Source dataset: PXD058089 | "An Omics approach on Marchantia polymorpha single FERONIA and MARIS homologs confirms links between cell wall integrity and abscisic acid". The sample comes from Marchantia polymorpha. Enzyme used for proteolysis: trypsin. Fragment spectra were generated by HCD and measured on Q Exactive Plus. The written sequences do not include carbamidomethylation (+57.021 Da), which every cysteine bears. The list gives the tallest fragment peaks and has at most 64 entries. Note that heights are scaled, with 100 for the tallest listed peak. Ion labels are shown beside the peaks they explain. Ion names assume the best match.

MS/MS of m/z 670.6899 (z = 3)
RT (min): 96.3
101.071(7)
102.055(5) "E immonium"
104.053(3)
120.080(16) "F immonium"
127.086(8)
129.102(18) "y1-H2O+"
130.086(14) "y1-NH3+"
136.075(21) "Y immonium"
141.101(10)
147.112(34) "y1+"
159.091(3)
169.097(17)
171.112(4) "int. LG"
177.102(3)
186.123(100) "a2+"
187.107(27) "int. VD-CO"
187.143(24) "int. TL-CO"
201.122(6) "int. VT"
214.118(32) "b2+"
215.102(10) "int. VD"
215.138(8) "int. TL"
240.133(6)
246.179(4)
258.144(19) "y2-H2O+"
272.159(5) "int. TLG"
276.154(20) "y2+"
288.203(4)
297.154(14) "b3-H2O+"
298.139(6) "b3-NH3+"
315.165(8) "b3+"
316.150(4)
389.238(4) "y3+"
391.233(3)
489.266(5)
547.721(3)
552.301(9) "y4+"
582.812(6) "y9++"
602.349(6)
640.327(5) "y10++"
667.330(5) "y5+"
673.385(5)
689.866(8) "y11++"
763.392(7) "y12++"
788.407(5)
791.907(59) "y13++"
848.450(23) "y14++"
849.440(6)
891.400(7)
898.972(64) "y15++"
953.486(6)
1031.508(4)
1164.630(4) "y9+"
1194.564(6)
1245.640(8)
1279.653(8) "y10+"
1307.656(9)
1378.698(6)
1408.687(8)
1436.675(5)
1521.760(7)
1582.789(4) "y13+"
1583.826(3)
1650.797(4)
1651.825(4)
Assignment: NVTLGFVDLLRDDYIEK - 0.99
PTMs: none
Chemical formula: C91H144N22O29
Monoisotopic mass: 2009.0470 Da
Precursor error: +0.5 ppm
Cleavages seen: 12 of 16
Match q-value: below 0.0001
Precursor neutral mass: 2009.048 Da